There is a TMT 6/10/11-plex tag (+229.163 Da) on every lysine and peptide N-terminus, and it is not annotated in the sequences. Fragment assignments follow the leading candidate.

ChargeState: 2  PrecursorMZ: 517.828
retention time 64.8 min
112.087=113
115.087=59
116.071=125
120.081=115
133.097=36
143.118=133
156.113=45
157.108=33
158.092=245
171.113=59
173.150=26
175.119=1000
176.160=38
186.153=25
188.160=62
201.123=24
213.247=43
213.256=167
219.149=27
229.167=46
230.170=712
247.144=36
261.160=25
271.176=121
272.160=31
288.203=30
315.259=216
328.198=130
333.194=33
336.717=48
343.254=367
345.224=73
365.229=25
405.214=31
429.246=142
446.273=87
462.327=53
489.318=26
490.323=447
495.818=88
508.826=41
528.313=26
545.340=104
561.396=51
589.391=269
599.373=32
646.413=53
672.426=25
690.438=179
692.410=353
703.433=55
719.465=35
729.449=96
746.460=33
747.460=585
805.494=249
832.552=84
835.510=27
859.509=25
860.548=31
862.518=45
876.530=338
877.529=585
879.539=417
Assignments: Imm-R-17 = 112.087, Imm-F = 120.081, int. GI-28 = 143.118, y1-18 = 157.108, y1-17 = 158.092, int. GI = 171.113, y1 = 175.119, int. VT = 201.123, int. FV-28 = 219.149, cleaved tag = 230.170, int. FV = 247.144, y2-17 = 271.176, int. TGI = 272.160, y2 = 288.203, a1 = 315.259, y3-17 = 328.198, b1 = 343.254, y3 = 345.224, int. FVTG = 405.214, y4-17 = 429.246, y4 = 446.273, a2 = 462.327, b2 = 490.323, precursor-18^2 = 508.826, y5-17 = 528.313, y5 = 545.340, a3 = 561.396, b3 = 589.391, b4-18 = 672.426, b4 = 690.438, y6 = 692.410, a5 = 719.465, b5-18 = 729.449, b5 = 747.460, a6 = 832.552, b6 = 860.548
Candidates:
#1 LFVTGIR (confidence 99%)
Modifications: only the fixed ones | Chemical formula: C46[13C]4H84N11[15N]O11 | Theoretical neutral mass: 1033.6487 Da | Protein's organism: Equus caballus | Measured neutral mass: 1033.641 Da

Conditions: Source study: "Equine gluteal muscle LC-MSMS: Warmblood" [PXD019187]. The sample under study is from Equus caballus. Experimental condition: strain: Warmblood; material: gluteus medius muscle; mixed groups: myofibrillar myopathy and control horses in one TMT10 set; extract: RIPA buffer protein extract, tryptic peptides. The protease used was trypsin. Instrument | Q Exactive HF.